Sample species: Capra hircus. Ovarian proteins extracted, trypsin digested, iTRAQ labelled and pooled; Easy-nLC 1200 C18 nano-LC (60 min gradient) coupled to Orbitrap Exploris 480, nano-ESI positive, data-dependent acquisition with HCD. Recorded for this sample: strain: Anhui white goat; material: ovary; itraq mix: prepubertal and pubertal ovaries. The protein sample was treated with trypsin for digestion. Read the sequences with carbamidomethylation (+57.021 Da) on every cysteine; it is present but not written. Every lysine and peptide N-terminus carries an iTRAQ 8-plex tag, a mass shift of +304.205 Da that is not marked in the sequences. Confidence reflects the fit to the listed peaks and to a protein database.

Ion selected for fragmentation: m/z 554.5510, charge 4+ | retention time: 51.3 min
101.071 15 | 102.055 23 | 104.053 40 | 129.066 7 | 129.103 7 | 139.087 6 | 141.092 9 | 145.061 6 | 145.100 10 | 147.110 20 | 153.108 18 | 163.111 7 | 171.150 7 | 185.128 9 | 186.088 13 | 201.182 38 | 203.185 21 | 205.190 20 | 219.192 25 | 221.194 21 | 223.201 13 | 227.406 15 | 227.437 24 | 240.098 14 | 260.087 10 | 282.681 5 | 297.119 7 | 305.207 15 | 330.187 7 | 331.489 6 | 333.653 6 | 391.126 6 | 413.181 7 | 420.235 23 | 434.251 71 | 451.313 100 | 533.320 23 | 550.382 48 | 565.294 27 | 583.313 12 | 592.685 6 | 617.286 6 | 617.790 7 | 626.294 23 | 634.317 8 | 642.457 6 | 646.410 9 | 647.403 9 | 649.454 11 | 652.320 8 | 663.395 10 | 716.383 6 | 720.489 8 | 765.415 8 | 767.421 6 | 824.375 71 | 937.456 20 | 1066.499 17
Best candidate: EMSGDLEQGMLAVVK, probability 99%
Formula: C81[13C]14H163N23[15N]2O30S2; Precursor error: -4.5 ppm; Bond coverage: 10 of 14; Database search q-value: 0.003; Measured neutral mass: 2214.175 Da
Assignments: y1 451.313; y2 550.382; y3 649.454; y4 720.489; b1 434.251; b2 565.294; b3 652.320; b5 824.375; b6 937.456; b7 1066.499; b3-H2O 634.317; int. SG 145.061; int. LA 185.128; int. QG 186.088; int. SGD 260.087; int. MSGD 391.126; Imm-Q 101.071; Imm-E 102.055; Imm-M 104.053